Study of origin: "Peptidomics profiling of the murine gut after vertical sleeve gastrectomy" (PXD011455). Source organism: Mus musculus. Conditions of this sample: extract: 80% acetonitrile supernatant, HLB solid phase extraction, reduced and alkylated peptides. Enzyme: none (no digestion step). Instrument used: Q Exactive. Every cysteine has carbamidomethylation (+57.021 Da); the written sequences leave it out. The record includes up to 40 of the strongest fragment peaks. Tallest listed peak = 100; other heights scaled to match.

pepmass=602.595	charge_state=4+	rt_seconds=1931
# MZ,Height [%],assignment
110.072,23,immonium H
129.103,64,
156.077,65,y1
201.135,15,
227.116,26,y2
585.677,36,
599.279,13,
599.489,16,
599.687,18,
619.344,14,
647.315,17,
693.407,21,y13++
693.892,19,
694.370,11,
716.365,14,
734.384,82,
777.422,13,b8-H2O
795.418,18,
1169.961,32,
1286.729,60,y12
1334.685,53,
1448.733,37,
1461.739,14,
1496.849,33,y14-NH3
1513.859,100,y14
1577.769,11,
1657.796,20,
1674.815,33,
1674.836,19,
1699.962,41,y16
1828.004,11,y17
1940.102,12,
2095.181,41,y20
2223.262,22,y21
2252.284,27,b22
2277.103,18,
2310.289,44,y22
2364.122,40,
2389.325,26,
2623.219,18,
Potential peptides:
  PSKGPLQSVQVFGRKKTATAVAH (highly likely)
Mods: none; Chemical formula: C107H179N33O30; Calculated monoisotopic mass: 2406.3496 Da; Explained intensity: 44%; Backbone bonds with an ion: 10 of 22; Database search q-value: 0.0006; Protein match: Small ribosomal subunit protein uS9 (Rps16, P14131); Protein positions: 2-24; Organism: Mus musculus; Neutral mass: 2406.351 Da